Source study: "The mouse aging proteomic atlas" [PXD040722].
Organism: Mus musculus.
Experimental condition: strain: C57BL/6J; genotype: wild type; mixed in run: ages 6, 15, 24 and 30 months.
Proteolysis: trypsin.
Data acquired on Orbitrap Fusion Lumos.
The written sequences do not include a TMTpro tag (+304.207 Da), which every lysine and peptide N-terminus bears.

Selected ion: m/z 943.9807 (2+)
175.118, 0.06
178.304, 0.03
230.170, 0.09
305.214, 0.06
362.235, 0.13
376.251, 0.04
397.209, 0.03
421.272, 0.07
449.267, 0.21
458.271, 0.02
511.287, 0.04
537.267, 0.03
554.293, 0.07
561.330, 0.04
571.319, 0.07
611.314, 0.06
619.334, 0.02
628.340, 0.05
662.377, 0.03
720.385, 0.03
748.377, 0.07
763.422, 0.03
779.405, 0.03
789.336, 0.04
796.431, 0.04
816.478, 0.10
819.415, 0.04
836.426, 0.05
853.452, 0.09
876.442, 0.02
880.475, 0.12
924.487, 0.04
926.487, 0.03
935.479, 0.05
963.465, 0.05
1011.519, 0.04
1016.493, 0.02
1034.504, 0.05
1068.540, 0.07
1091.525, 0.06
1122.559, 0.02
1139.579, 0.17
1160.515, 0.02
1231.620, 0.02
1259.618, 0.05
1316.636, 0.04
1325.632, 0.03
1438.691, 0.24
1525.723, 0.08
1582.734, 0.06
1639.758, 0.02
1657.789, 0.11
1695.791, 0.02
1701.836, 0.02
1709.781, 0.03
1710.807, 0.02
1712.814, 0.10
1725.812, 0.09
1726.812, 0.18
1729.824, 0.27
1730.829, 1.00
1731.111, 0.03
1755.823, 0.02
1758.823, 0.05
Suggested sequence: GSP[+15.9949]GEAGSAGPAGP[+15.9949]P[+15.9949]GLR - 75%; else another sequence or form - 25%
Precursor neutral mass: 1885.947 Da
Explained peaks: y1 +R (175.118) | y4 +P[+15.9949]GL (458.271) | y5 +P[+15.9949] (571.319) | y6 +G (628.340) | y8 +PA (796.431) | y9 +G (853.452) | y10 +A (924.487) | y11 +S (1011.519) | y12 +G (1068.540) | y13 +A (1139.579) | y15 +GE (1325.632) | y16 +P[+15.9949] (1438.691) | y17 +S (1525.723) | b1 +G (362.235) | b2 +S (449.267) | b4 +P[+15.9949]G (619.334) | b5 +E (748.377) | b6 +A (819.415) | b7 +G (876.442) | b8 +S (963.465) | b9 +A (1034.504) | b10 +G (1091.525) | b12 +PA (1259.618) | b13 +G (1316.636) | y5-NH3 (554.293) | y6-NH3 (611.314) | y8-NH3 (779.405) | y9-NH3 (836.426) | y13-NH3 (1122.559) | b9-H2O (1016.493) | a2 (421.272) | a5 (720.385) | a8 (935.479) | a12 (1231.620) | int(P[+15.9949]P[+15.9949]GL) (397.209) | whole tag (305.214)